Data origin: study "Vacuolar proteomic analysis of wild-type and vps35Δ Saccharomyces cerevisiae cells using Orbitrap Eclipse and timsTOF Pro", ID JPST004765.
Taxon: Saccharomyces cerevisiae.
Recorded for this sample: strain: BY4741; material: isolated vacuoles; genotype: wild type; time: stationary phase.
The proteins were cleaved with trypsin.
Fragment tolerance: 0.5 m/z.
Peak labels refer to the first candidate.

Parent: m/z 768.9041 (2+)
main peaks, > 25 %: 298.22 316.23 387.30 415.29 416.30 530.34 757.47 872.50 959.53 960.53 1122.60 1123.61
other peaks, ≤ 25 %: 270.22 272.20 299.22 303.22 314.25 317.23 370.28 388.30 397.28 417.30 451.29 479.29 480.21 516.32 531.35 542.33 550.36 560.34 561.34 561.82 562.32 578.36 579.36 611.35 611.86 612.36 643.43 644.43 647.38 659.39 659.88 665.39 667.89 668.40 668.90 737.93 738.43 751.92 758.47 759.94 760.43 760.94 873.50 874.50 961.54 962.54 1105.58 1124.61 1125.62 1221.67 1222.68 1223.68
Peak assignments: y2 at 303.22, y3 at 416.30, y4 at 530.34, y5 at 643.43, y6 at 757.47, y7 at 872.50, y8 at 959.53, y9 at 1122.60, y9²⁺ at 561.82, y10 at 1221.67, y10²⁺ at 611.35, y11²⁺ at 667.89, b3 at 316.23, b4 at 415.29, b5 at 578.36, b6 at 665.39, y9-NH3 at 1105.58, b3-H2O at 298.22, b4-H2O at 397.28, b5-H2O at 560.34, b6-H2O at 647.38, a4 at 387.30, a5 at 550.36, parent-H2O²⁺ at 759.94, y3 M+1 at 417.30, y4 M+1 at 531.35, b5 M+1 at 579.36, y5 M+1 at 644.43, y6 M+1 at 758.47, y7 M+1 at 873.50, y8 M+1 at 960.53, y9 M+1 at 1123.61, y10 M+1 at 1222.68
Best candidate: TTLVYSDNLNLQR
Confidence in the match: 0.99
Runners-up: nothing close
Mods: none
Elemental formula: C66H109N19O23
Theoretical neutral mass: 1535.7944 Da
Mass error: -0.5 ppm
Intensity explained: 79%
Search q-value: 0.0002
Source protein: Vacuolar protein 8 (VAC8, P39968)
Protein positions: 53-65
Measured neutral mass: 1535.794 Da
Cleavage: one end was not made by the enzyme
Stretches of unproven order: Q12-R13